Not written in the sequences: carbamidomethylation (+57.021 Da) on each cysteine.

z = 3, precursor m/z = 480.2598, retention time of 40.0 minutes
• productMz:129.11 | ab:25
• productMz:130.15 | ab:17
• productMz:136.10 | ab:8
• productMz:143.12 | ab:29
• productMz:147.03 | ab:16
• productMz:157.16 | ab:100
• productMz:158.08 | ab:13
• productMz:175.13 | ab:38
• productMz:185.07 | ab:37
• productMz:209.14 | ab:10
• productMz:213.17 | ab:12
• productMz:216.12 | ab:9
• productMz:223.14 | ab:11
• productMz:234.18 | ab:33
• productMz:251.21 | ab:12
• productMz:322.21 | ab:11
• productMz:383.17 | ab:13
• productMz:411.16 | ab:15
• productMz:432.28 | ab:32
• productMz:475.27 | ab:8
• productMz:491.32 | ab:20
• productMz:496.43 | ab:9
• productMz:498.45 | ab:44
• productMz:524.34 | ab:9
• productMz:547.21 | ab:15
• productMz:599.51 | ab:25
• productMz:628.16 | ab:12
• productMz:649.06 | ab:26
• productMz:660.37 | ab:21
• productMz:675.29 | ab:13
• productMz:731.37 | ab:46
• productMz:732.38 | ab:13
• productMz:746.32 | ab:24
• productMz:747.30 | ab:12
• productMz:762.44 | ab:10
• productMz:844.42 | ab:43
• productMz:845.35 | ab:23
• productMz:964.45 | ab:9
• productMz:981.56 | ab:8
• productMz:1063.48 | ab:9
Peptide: AITTAHLALDAADR
Chance of being right: 0.99
PTMs: none
Molecular formula: C61H103N19O21
Precursor mass error: -0.0 ppm
Share of listed intensity explained: 50%
Protein: 2,3-bisphosphoglycerate-dependent phosphoglycerate mutase (gpmA, A0QR00)
Taxon: Mycolicibacterium smegmatis
Observed mass: 1437.758 Da
Residues whose order the peaks leave open: A1-I2, T3-A5, A11-D13
Interpreted peaks: y(1)+ at 175.13; y(4)+ at 432.28; y(5)+ at 547.21; y(6)+ at 660.37; y(7)+ at 731.37; y(8)+ at 844.42; y(9)+ at 981.56; y(9)++ at 491.32; y(12)++ at 628.16; b(2)+ at 185.07; y(9)-NH3+ at 964.45; a(2)+ or y(1)-H2O+ at 157.16; y(7)+ 13C at 732.38; y(8)+ 13C at 845.35

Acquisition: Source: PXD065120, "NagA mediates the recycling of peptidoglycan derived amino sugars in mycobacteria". The sample was obtained from Mycolicibacterium smegmatis. Experimental condition: material: whole cells; medium: Middlebrook 7H9; time: mid-exponential phase (OD600 0.8); genotype: nagA deletion mutant. The digest was prepared with trypsin. MS instrument: Orbitrap Fusion. Expect fragment mass errors of up to 0.5 m/z.